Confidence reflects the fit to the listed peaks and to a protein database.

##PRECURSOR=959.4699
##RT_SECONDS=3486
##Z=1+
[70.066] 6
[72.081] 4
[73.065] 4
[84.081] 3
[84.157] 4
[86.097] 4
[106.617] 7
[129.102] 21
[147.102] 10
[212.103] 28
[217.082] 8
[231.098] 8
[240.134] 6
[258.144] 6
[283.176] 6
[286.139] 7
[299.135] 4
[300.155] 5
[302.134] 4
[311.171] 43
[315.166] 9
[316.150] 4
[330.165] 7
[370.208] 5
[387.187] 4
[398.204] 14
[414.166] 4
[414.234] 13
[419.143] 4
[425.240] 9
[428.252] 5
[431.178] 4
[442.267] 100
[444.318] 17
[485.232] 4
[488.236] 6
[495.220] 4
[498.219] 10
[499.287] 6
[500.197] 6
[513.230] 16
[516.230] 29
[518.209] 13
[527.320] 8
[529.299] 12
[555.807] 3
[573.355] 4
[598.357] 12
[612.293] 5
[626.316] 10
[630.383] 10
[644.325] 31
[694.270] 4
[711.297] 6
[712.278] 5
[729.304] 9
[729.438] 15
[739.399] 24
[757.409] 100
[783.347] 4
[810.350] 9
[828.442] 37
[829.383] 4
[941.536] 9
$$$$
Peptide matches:
- SEVDSPNVL, 0.99
Modified residues: none
Mass error: +2.0 ppm
Share of listed intensity explained: 37%
Backbone bonds with an ion: 5 of 8
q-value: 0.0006
Protein match: Zinc finger protein 217 (ZNF217, O75362)
Position in protein: 976-984
Species: Homo sapiens
Marked peaks: imm. P = 70.066, imm. V = 72.081, imm. L/I = 86.097, b2 = 217.082, int. SPN = 299.135, int. VDS = 302.134, int. PNV = 311.171, b3 = 316.150, int. SPNV = 398.204, y4-NH3 = 425.240, b4 = 431.178, y4 = 442.267, b5-H2O = 500.197, b5 = 518.209, y5 = 529.299, y6-H2O = 626.316, y6 = 644.325, b7-H2O = 711.297, b7-NH3 = 712.278, b7 = 729.304
Probable co-eluting peptide: TEVGEKIAL, 1+, precursor 959.54. Ions: b2 = 231.098, b3 = 330.165, b4 = 387.187, y4 = 444.318, b5 = 516.230, y6 = 630.383, b7 = 757.409, b8 = 828.442

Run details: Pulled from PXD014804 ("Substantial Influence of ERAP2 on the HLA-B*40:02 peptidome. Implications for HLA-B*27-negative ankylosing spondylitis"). The analysed material came from Homo sapiens. Experimental condition: strain: HMy2.C1R transfected with HLA-B*40:02; material: B lymphoblastoid cells; extract: HLA class I-bound peptides (W6/32 immunoaffinity, acid elution). Protease digestion: not performed. Data were collected with HCD fragmentation on Q Exactive.